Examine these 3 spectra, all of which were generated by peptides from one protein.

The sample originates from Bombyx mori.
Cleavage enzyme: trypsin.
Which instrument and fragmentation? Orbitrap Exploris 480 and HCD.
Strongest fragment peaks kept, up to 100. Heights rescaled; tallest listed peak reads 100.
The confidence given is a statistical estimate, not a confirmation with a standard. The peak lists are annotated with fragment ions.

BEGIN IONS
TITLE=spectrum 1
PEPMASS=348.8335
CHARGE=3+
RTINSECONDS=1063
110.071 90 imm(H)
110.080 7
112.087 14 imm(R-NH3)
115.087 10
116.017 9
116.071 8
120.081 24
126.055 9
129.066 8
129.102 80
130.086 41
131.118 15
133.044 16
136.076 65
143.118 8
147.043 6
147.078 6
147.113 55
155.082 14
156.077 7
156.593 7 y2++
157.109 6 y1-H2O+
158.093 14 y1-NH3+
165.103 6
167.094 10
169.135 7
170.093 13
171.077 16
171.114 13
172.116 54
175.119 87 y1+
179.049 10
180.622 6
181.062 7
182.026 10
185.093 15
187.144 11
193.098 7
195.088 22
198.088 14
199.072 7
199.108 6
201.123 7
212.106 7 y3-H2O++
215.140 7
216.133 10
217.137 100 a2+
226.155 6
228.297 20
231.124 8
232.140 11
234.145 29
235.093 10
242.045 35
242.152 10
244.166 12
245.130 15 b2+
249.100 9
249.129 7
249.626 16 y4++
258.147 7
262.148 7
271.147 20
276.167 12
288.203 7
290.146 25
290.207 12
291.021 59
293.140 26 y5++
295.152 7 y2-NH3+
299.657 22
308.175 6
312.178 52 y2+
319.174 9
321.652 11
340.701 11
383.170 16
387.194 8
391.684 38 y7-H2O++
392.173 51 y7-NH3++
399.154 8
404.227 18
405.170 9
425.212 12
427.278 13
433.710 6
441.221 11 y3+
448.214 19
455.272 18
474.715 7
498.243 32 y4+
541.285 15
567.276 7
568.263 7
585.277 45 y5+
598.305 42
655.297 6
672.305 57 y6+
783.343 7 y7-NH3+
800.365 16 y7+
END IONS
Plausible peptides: {"MIQSSGEHR": 0.99}

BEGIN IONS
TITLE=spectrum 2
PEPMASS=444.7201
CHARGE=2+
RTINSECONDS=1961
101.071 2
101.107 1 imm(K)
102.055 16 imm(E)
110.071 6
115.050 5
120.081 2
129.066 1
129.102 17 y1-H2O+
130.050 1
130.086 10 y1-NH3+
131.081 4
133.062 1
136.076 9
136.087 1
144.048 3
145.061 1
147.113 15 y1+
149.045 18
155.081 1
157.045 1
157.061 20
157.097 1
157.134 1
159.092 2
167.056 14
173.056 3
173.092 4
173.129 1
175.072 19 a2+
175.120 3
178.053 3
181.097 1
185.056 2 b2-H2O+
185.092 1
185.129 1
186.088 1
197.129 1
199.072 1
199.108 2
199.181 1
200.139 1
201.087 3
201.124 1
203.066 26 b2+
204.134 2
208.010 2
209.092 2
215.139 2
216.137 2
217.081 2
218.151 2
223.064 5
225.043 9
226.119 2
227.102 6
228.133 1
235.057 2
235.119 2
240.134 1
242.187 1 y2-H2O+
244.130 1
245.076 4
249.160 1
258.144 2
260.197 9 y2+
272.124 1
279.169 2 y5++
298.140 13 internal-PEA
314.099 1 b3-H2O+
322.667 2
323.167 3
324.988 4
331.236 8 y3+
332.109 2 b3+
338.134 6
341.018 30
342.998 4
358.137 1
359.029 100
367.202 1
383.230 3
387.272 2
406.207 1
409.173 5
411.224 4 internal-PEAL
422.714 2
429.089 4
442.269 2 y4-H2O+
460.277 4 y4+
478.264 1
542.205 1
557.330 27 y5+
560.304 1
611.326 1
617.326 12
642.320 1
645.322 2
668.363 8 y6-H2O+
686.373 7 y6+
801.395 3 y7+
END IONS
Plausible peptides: {"SDEPEALK": 0.99}

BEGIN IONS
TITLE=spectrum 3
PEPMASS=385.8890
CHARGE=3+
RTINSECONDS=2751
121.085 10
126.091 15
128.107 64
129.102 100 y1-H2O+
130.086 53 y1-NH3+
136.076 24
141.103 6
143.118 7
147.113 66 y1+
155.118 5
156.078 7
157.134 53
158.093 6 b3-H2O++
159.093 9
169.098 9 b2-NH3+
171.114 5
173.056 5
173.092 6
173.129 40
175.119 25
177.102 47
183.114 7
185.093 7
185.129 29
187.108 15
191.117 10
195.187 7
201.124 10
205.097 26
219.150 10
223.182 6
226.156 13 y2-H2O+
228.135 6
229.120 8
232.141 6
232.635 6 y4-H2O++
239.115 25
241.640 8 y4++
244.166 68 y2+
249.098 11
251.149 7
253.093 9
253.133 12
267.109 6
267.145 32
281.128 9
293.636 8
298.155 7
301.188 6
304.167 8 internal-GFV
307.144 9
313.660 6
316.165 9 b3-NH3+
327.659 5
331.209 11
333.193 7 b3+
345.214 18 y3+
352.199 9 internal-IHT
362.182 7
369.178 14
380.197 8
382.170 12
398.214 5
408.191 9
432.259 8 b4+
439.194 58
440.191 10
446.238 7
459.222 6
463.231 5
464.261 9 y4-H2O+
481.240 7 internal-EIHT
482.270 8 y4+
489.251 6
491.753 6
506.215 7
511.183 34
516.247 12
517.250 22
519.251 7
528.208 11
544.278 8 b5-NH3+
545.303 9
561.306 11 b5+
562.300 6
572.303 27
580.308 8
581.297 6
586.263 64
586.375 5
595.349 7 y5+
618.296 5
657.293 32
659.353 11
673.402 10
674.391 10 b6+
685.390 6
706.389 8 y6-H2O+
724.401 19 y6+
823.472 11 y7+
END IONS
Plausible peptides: {"KGFVEIHTPK": 0.99}

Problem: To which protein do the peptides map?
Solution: Aspartate--tRNA ligase, cytoplasmic (A0A8R2M3E1).

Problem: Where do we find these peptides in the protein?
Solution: MIQSSGEHR (62-70), SDEPEALK (196-203), KGFVEIHTPK (245-254).

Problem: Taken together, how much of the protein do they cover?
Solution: Coverage = 27/533 residues = 5%.